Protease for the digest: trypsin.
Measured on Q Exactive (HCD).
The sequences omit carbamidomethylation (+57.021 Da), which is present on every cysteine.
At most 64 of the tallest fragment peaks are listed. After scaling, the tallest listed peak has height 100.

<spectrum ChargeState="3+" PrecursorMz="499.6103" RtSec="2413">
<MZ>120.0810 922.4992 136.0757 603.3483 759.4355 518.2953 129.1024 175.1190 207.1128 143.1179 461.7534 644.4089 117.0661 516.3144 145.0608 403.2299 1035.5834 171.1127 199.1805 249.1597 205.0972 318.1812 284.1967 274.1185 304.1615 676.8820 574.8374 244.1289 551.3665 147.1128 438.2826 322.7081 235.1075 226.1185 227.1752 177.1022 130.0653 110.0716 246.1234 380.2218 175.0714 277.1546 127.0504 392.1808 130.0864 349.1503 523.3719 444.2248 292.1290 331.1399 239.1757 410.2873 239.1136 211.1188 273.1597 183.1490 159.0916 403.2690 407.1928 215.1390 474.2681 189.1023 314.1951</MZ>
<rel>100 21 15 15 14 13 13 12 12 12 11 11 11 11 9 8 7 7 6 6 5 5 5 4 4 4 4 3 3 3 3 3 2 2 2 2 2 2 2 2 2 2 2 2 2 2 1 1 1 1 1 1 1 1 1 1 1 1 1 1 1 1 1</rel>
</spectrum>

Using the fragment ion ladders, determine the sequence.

The neutral mass is 1495.809 Da for the 3+ precursor at m/z 499.6103.

For the y series, read from the C-terminus and start from water plus a proton (19.018):
y1 175.1190: +156.1012 = R
y2 304.1615: +129.0425 = E
y3 403.2299: +99.0684 = V
y4 516.3144: +113.0845 = L/I
y5 644.4089: +128.0945 = K
y6 759.4355: +115.0266 = D
y7 922.4992: +163.0637 = Y
y8 1035.5834: +113.0842 = L/I
Subtracting the last y ion from MH+: 461.23 = an unread stretch

From the N-terminus, the b series, with one proton (1.007) as its origin:
b2 145.0608: +144.0535 = a mass that would fit G + S
b3 292.1290: +147.0682 = F
b4 349.1503: +57.0213 = G

Between the cleavages of b 349.1503 and y 1035.5834, by the precursor mass: 113.09 = L/I

Putting the steps together: (144.0535 Da)FGLLYDKLVER. This is not a full sequence. I and L are not distinguished.

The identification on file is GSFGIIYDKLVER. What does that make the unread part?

GS weighs 144.053, for the gap of 144.0535.
Total: 1495.803 Da calculated, 1495.809 Da from the precursor.

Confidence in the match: secure
Matched peaks: immonium F = 120.08, y7 = 922.50, immonium Y = 136.08, y10(2+) = 603.35, y6 = 759.44, y8(2+) = 518.30, y1 = 175.12, int(SF-CO) = 207.11, int(GI-CO) = 143.12, y7(2+) = 461.75, y5 = 644.41, a2 = 117.07, y4 = 516.31, b2 = 145.06, y3 = 403.23, y8 = 1035.58, int(GI) = 171.11, int(II-CO) = 199.18, int(IY-CO) = 249.16, int(FG) = 205.10, int(FGI) = 318.18, int(GII) = 284.20, b3-H2O = 274.12, y2 = 304.16, y11(2+) = 676.88, y9(2+) = 574.84, int(DK) = 244.13, y5(2+) = 322.71, int(SF) = 235.11, int(II) = 227.18, int(FG-CO) = 177.10, y6(2+) = 380.22, int(IY) = 277.15, b2-H2O = 127.05, int(IYD) = 392.18, b4 = 349.15, b5-H2O = 444.22, b3 = 292.13, b4-H2O = 331.14, int(YDK) = 407.19, y5-NH3(2+) = 314.20